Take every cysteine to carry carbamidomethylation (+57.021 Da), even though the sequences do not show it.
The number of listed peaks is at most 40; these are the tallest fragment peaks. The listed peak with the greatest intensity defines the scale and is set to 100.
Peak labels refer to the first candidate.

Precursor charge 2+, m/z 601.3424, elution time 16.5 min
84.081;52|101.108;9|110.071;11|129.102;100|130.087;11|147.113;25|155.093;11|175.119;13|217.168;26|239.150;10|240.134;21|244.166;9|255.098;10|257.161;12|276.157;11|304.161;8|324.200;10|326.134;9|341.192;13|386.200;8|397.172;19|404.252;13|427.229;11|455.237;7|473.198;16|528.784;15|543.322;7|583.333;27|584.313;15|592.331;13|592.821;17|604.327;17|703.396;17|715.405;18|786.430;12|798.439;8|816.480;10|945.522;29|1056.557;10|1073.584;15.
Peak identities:
ion	m/z
y1-H2O+	129.10
Imm-K-NH3	84.08
y8+	945.52
y1+	147.11
b2-NH3+	240.13
precursor-NH3++	592.82
y5+	604.33
y6+	703.40
y9-NH3++	528.78
y9+	1073.58
precursor-H2O++	592.33
y3+	404.25
b2+	257.16
y1-NH3+	130.09
y2+	276.16
y9-NH3+	1056.56
y7+	816.48
b2-H2O+	239.15
a1+	101.11
b3+	386.20
b7+	798.44
Sequence: KQEIVAEKEK
Probability correct: 0.99
Modifications: none
Calculated mass: 1200.6714 Da
Error: -1.0 ppm
Bond coverage: 8 of 9
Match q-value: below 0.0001
Protein: Coronin-1C (Coro1c, Q9WUM4)
Protein positions: 205-214
Protein's organism: Mus musculus
Residues whose order the peaks leave open: A6-E7

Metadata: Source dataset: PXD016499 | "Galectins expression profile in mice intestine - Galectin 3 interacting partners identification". The sample derives from Mus musculus. Recorded for this sample: strain: C57BL/6; material: jejunum enterocytes. Digestion was done with trypsin. The data were collected using HCD fragmentation.